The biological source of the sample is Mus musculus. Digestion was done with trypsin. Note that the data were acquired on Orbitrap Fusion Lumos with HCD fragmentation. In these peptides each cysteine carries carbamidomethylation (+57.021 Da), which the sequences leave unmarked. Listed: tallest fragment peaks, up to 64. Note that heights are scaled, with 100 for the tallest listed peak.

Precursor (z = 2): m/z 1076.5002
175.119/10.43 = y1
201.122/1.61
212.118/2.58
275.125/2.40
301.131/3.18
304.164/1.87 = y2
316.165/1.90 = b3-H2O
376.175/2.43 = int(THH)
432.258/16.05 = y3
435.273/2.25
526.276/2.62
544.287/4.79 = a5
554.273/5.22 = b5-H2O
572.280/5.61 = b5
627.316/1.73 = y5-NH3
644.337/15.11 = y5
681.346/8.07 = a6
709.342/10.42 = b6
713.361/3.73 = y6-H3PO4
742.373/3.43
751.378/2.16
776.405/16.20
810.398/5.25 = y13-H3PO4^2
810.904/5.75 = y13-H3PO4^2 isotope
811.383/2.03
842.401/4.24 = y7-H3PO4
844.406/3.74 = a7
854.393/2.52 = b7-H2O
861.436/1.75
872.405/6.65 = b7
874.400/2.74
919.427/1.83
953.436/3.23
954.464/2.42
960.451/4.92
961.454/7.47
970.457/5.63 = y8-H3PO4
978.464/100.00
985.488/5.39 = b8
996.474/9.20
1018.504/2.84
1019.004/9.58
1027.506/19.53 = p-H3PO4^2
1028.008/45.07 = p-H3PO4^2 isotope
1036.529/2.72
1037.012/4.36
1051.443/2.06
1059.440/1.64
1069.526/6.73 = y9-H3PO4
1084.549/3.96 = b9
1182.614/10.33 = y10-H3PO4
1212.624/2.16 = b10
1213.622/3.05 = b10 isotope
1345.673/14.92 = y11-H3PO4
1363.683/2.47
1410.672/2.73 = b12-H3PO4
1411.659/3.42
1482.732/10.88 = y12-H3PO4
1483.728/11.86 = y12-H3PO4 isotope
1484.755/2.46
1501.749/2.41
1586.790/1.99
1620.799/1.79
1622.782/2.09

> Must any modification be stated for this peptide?
The answer is yes: phosphorylation on S12.

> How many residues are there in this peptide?
The peptide has 17 residues.

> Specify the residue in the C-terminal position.
Arginine, i.e. R.

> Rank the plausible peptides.
1) FSVTHHYLVQES(+79.97)PDKER [very strong]

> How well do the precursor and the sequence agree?
Referenced to the computed m/z of 1076.4966, the error is +3.4 ppm.

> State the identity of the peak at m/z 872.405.
m/z 872.405 is due to b7, that is, the first 7 residues (FSVTHHY), charge 1+.